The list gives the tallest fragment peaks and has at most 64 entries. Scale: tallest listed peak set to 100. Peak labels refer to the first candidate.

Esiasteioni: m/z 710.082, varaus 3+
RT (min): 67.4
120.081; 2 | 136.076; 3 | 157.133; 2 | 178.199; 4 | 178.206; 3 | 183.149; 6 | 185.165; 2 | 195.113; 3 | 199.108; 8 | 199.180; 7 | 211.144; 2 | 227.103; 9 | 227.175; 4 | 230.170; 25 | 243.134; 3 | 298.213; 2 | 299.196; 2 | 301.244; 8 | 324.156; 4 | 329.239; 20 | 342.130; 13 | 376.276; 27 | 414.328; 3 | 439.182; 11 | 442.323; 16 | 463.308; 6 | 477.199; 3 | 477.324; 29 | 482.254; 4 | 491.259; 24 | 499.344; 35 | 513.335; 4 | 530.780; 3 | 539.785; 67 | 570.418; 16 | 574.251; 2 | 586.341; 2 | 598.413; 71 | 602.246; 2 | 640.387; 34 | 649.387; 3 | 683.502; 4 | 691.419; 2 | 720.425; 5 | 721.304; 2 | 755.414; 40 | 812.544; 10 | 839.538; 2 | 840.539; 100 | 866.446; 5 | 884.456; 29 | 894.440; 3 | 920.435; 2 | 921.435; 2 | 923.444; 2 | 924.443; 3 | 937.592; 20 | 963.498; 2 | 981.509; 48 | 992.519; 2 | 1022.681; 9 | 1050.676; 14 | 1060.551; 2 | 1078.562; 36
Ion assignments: 136.076 = immonium Y; 183.149 = internal PL-CO; 195.113 = internal PP; 199.108 = internal EP-CO; 211.144 = internal PL; 227.103 = internal EP; 230.170 = tag ion; 243.134 = internal LE; 301.244 = a1; 324.156 = internal PPE; 329.239 = b1; 342.130 = internal PED; 376.276 = y1; 414.328 = a2; 439.182 = internal PPED; 442.323 = b2; 477.324 = y2; 482.254 = y6-H2O++; 491.259 = y6++; 499.344 = b3; 530.780 = y7-H2O++; 539.785 = y7++; 570.418 = a4; 598.413 = b4; 602.246 = internal PPEDY; 640.387 = y3; 755.414 = y4; 812.544 = a6; 840.539 = b6; 866.446 = y5-H2O; 884.456 = y5; 937.592 = b7; 963.498 = y6-H2O; 981.509 = y6; 1022.681 = a8; 1050.676 = b8; 1060.551 = y7-H2O; 1078.562 = y7
Candidates: {"[TMT6plex]-VIGVLEPLPPEDYTK[TMT6plex]": "almost certain, 99%"}
Molecular formula: C94[13C]8H164N18[15N]2O28; Calculated monoisotopic mass: 2127.2233 Da; Explained intensity: 91%; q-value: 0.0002; Taxon: Mus musculus; Precursor neutral mass: 2127.224 Da; Residues the ladder does not order: L5-E6

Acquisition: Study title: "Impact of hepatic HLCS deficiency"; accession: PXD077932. Species of origin: Mus musculus. Experimental condition: run type: fraction series; material: liver; genotype: Hlcs floxed; time: 24 h fasted; tmt mix: eGFP-injected control and iCre-injected Hlcs liver knockout; fraction: 6. Proteins were cut into peptides with trypsin. Instrument: Orbitrap Fusion Lumos; fragmentation: HCD.